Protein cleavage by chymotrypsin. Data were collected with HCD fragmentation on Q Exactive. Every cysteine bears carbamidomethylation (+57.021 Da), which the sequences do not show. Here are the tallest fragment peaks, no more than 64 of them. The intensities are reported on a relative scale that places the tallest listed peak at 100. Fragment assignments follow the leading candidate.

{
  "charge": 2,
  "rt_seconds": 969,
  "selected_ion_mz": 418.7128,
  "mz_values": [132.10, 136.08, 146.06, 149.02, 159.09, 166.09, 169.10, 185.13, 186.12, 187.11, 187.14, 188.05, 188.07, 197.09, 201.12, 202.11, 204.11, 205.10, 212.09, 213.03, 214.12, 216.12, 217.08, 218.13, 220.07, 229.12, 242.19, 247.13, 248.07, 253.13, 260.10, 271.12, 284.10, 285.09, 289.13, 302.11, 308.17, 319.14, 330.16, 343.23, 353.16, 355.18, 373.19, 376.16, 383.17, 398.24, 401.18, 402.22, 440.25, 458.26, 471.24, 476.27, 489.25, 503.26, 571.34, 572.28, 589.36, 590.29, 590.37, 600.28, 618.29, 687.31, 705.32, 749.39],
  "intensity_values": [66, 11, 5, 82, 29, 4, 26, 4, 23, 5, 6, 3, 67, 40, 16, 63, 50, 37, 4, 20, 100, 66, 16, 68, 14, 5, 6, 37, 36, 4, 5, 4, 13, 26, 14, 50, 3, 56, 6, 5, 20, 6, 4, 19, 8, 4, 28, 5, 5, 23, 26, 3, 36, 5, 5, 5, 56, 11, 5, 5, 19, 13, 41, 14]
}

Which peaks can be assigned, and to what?
y1 +L = 132.10, y2 +D = 247.13, y5 +KLT = 589.36, y6 +C = 749.39, b2 +SC = 248.07, b3 +K = 376.16, b4 +L = 489.25, b6 +TD = 705.32, b6(2+) = 353.16, y2-H2O = 229.12, y3-H2O = 330.16, y5-H2O = 571.34, b4-H2O = 471.24, b5-H2O = 572.28, b6-H2O = 687.31, a2 = 220.07, int(KLT) = 343.23, int(KLTD) = 458.26, int(CKLT) = 503.26

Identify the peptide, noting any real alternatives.
SCKLTDL
Confidence: very strong

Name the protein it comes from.
ADAMTS-like protein 2 (Adamtsl2, Q7TSK7), residues 170 to 176.

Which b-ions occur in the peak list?
b2, b3, b4 and b6.